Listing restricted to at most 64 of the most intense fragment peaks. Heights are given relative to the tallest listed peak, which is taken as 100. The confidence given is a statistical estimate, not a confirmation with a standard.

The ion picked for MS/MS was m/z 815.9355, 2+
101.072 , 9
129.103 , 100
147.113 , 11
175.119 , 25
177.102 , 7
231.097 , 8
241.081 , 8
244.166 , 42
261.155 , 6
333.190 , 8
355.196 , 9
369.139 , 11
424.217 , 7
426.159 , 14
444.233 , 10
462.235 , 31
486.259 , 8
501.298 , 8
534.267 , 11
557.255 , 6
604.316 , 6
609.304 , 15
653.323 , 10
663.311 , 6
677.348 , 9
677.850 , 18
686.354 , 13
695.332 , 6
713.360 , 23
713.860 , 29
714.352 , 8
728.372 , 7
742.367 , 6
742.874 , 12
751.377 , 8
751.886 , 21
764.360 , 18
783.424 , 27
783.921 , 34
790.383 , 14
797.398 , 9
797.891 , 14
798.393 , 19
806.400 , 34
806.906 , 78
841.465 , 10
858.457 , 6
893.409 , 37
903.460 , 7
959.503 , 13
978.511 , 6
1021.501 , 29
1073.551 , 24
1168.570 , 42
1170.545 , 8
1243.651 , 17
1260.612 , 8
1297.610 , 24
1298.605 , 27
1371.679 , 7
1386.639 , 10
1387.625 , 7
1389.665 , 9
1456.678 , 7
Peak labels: 147.113: y_1 +K; 261.155: y_2 +N; 424.217: y_3 +Y; 653.323: y_5 +TQ; 790.383: y_6 +H; 903.460: y_7 +L; 1260.612: y_10 +DEL; 1389.665: y_11 +E; 695.332: y_11^2; 751.886: y_12^2 +L; 486.259: b_4; 728.372: b_6 +EL; 841.465: b_7 +L; 978.511: b_8 +H; 604.316: b_10^2 +TQ; 742.874: b_12^2 +YN; 129.103: y_1-H2O; 534.267: y_4-H2O; 1371.679: y_11-H2O; 677.348: b_11-NH3^2; 806.906: p-H2O^2; 101.072: immonium Q
Ranked matches:
1. KLEDELLHTQYNK	0.90
Calculated mass: 1629.8362 Da | Explained intensity: 34% | Bond coverage: 10 of 12 | Source protein: GTP1/OBG family:ATP/GTP-binding site motif A (P-loop):TGS domain:Small GTP-binding protein domain (MMP1443, Q6LXA9) | Position in protein: 14-26 | Measured neutral mass: 1629.856 Da | Residues the ladder does not order: E5-L6, T9-Q10

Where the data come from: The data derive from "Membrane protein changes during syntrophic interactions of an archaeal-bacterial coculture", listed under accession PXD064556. Species in the dataset: Nitratidesulfovibrio vulgaris str. Hildenborough and Methanococcus maripaludis S2. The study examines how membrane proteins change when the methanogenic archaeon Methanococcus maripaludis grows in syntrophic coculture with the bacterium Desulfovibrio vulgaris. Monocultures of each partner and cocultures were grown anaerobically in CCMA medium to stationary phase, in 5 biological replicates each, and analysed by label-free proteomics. Recorded for this sample: treatment: monoculture; material: whole cells; medium: CCMA medium, anaerobic, 37 °C; time: stationary phase. Protease: trypsin. Acquisition: HCD on Orbitrap Exploris 480.